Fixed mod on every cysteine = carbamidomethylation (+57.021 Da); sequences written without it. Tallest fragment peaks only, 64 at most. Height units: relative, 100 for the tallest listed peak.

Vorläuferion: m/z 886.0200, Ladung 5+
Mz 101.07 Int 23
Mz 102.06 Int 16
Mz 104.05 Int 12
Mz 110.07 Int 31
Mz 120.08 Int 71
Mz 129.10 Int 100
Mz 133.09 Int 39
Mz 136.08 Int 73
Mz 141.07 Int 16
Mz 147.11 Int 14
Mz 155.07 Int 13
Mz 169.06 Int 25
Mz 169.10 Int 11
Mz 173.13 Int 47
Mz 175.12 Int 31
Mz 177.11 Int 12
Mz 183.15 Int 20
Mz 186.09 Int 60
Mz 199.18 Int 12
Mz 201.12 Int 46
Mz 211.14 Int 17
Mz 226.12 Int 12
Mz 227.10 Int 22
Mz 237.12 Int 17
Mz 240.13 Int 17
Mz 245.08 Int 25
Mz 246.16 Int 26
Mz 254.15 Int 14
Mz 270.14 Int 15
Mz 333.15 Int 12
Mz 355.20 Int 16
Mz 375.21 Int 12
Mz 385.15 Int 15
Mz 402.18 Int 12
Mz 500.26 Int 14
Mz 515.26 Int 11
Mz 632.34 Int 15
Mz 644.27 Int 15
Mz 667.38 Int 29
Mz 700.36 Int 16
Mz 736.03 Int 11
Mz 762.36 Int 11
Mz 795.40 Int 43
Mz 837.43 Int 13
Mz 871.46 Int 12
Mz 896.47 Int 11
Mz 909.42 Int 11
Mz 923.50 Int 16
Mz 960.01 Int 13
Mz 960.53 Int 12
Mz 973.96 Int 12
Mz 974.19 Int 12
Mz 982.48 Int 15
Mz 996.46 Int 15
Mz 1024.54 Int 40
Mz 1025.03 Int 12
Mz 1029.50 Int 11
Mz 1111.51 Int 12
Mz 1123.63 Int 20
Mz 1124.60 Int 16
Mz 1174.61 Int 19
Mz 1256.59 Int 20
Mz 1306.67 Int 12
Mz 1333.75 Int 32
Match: ANFSLPEKCDYM(ox)DEVTYGELEKEEAQPIVTKYKEEAR (90%)
Calculated mass: 4425.0668 Da; Precursor mass error: -0.7 ppm; Intensity explained: 55%; Cleavages seen: 11 of 36; Protein match: Heterogeneous nuclear ribonucleoprotein U-like protein 2 (HNRNPUL2, Q1KMD3); Residues: 594-630; Species: Homo sapiens
Ions assigned: Imm-Q = 101.07 | Imm-E = 102.06 | Imm-M = 104.05 | Imm-F = 120.08 | Imm-Y = 136.08 | b2-NH3 = 169.06 | internal SL-CO = 173.13 | y1 = 175.12 | internal LP-CO = 183.15 | b2 = 186.09 | internal SL = 201.12 | internal LP = 211.14 | internal QP = 226.12 | internal PE = 227.10 | internal DE = 245.08 | y2 = 246.16 | b3 = 333.15 | internal PEK = 355.20 | b4-H2O = 402.18 | b5-H2O = 515.26 | y5 = 632.34 | y11++ = 667.38 | y6 = 795.40 | y21+++ = 837.43 | y7 = 923.50 | y16++ = 960.01 | y8 = 1024.54 | y11 = 1333.75

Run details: The origin of the sample is Homo sapiens. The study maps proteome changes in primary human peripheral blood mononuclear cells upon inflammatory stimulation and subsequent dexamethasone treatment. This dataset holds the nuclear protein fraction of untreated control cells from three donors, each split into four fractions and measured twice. For digestion, trypsin was used. Peptide fragmentation: HCD.